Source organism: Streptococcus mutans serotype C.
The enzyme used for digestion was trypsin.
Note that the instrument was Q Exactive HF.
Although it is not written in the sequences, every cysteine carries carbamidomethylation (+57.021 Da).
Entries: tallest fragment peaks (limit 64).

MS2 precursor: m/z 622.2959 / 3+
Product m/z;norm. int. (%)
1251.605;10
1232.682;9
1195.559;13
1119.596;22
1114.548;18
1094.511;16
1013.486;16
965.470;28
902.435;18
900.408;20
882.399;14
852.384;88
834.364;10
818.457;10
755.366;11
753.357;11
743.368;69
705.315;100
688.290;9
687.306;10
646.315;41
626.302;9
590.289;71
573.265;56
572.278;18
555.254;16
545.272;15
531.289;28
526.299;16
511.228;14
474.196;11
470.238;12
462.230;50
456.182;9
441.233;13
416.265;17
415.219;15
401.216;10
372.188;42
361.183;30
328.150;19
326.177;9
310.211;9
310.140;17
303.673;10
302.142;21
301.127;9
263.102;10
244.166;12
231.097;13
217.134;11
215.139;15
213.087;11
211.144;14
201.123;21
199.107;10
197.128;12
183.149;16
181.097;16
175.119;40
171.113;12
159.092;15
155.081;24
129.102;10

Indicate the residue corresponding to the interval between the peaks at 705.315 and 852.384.
With a residue mass of 147.068, phenylalanine (F) matches the gap of 147.069.

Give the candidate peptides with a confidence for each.
VGDGPFPTELFDQTGER
Estimated confidence: 0.99

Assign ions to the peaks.
y1 +R at 175.119; y3 +GE at 361.183; y3++ at 181.097; y4 +T at 462.230; y5 +Q at 590.289; y6 +D at 705.315; y7 +F at 852.384; y8 +L at 965.470; y9 +E at 1094.511; y10 +T at 1195.559; b6 at 573.265; b9 +PTE at 900.408; b10 +L at 1013.486; y5-H2O at 572.278; y6-H2O at 687.306; y6-NH3 at 688.290; b6-H2O at 555.254; b8-H2O at 753.357; b9-H2O at 882.399; a2 at 129.102; a6 at 545.272; internal GP at 155.081; internal PT-CO at 171.113; internal PT at 199.107; internal TE-H2O at 213.087; internal TE at 231.097; internal FD at 263.102; internal PTE-H2O at 310.140; internal PTE at 328.150; internal PTEL at 441.233

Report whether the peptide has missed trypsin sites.
No missed sites.

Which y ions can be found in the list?
y1, y3, y4, y5, y6, y7, y8, y9 and y10.